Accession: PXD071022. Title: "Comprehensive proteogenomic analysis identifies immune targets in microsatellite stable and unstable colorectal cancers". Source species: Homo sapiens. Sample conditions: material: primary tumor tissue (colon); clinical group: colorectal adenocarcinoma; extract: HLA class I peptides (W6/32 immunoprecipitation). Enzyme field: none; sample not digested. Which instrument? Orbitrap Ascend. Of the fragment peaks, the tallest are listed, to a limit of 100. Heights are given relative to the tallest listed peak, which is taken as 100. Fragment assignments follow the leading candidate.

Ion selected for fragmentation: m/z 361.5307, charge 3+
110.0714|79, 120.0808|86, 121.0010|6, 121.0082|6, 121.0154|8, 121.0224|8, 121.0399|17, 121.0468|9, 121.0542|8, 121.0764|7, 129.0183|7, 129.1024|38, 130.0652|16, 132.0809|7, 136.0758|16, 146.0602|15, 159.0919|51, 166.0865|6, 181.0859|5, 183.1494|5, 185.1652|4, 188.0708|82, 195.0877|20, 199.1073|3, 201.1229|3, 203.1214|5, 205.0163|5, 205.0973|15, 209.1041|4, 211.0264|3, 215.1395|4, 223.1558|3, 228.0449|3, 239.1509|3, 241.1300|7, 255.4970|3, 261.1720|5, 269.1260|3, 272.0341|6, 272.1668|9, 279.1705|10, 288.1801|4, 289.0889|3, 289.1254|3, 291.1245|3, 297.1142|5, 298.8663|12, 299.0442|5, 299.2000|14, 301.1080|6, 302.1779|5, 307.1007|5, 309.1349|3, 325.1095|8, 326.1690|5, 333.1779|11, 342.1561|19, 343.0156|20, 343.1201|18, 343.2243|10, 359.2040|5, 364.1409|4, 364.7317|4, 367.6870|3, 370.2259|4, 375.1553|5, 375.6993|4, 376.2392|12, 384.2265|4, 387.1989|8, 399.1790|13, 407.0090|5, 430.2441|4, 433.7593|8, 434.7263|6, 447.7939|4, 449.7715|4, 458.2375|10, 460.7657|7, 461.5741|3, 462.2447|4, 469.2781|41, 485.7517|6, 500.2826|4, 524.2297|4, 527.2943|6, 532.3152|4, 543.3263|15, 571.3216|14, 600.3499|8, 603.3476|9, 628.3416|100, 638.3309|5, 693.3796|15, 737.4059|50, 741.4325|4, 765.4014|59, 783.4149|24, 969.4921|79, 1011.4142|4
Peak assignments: 110.0714 (imm. H); 969.4921 (y8); 159.0919 (imm. W); 342.1561 (y2); 205.0973 (y1); 543.3263 (a5); 571.3216 (b5); 399.1790 (y3); 458.2375 (TREA internal); 387.1989 (TRE internal); 434.7263 (y7++); 500.2826 (b4); 741.4325 (b7); 215.1395 (b2)
Top candidate: LTREALGHW 99%
Error: +3.1 ppm
Intensity explained: 24%
Bond coverage: 7 of 8
Protein match: Mannosyl-oligosaccharide glucosidase (MOGS, Q13724)
Taxon: Homo sapiens
Observed mass: 1081.570 Da